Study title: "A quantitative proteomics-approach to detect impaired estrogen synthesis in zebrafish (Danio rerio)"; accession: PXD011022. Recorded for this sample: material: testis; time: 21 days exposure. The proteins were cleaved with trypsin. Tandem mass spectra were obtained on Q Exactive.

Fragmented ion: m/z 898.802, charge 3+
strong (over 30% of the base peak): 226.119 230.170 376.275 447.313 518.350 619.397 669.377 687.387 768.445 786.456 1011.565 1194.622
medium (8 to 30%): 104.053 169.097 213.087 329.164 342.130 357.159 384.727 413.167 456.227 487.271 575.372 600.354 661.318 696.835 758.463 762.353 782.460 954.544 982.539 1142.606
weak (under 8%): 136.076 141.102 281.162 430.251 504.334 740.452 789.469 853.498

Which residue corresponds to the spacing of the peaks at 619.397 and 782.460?
The spacing of 163.063 matches tyrosine (Y), whose residue mass is 163.063.

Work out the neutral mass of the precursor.
Computed: 2693.384 Da. Method: (m/z − 1.00728) × 3.

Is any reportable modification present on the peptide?
Yes, the peptide bears a TMT 6/10/11-plex tag on the N-terminus and a TMT 6/10/11-plex tag on K23.

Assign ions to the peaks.
b6	786.456
b5	687.387
internal PAG	226.119
b6-H2O	768.445
b5-H2O	669.377
y1	376.275
y4	619.397
y9	1194.622
b9	1011.565
y3	518.350
whole tag	230.170
y2	447.313
b4	600.354
y5	782.460
a6	758.463
internal PA	169.097
b10	1142.606
internal PAGM	357.159
M immonium	104.053
internal PD	213.087
internal PDEA	413.167
internal PDE	342.130
b3	487.271
b8	954.544
y7	982.539
internal PAGMV	456.227
y6	853.498
b2	430.251
internal PA-CO	141.102
Y immonium	136.076

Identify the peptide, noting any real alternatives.
[+229.1629]-EAGISVPAGMVASTPDEAYTAAK[+229.1629] (near certain, 99%)

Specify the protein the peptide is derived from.
Succinate--CoA ligase [ADP-forming] subunit beta, mitochondrial (sucla2, Q6PBI0), residues 69 to 91.